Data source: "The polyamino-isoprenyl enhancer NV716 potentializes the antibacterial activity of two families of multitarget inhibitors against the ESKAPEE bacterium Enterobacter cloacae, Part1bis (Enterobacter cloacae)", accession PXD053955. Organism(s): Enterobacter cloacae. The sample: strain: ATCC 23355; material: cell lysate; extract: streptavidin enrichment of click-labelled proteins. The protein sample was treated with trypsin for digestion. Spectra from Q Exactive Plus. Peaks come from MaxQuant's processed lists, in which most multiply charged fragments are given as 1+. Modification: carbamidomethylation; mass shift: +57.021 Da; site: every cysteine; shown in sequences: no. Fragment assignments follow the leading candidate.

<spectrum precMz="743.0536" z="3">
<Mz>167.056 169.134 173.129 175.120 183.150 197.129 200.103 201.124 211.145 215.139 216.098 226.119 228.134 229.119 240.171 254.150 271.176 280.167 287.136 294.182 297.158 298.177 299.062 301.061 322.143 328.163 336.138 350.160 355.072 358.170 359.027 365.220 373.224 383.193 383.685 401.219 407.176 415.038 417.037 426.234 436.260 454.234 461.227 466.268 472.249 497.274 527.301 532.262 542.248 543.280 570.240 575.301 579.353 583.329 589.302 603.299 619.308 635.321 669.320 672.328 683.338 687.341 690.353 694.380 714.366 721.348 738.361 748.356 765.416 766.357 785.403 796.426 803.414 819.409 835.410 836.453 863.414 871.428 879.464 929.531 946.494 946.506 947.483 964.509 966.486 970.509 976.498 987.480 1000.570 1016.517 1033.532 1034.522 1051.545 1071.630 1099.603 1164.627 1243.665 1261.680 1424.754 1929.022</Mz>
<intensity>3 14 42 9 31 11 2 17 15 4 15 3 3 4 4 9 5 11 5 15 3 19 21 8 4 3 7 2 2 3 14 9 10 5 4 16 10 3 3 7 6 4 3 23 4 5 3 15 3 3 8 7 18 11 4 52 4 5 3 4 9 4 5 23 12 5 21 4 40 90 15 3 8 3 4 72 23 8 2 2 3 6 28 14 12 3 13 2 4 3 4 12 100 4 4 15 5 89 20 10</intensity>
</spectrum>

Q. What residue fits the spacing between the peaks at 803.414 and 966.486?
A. The gap equals 163.072 and corresponds to tyrosine (Y), which has a residue mass of 163.063.

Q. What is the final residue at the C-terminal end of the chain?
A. Lysine, symbol K.

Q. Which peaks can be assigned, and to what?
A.
y2	294.182
y3	365.220
y4	466.268
y5	579.353
y6	694.380
y7	765.416
y8	836.453
y9	964.509
y10	1051.545
y11	1164.627
y12	1261.680
y13	1424.754
b2	201.124
b3	298.177
b8	803.414
b9	966.486
y9-H2O	946.494
y9-NH3	947.483
y10-H2O	1033.532
y10-NH3	1034.522
y12-H2O	1243.665
b3-H2O	280.167
b5-H2O	436.260
b6-H2O	583.329
b7-H2O	714.366
b8-H2O	785.403
a2	173.129
int. PV-CO	169.134
int. LP-CO	183.150
int. PV	197.129
int. QA	200.103
int. LP	211.145
int. IT	215.139
int. SQ	216.098
int. DI	229.119
int. PVG	254.150
int. SQA	287.136
int. GFM	336.138
int. SQAA	358.170
int. PVGF	401.219
int. GFMA	407.176
int. PISQ	426.234
int. PISQA	497.274
int. PVGFM	532.262
int. PVGFMA	603.299

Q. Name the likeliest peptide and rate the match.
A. SLPVGFMAYPISQAADITAFK
Est. probability: 99%
Competing matches: -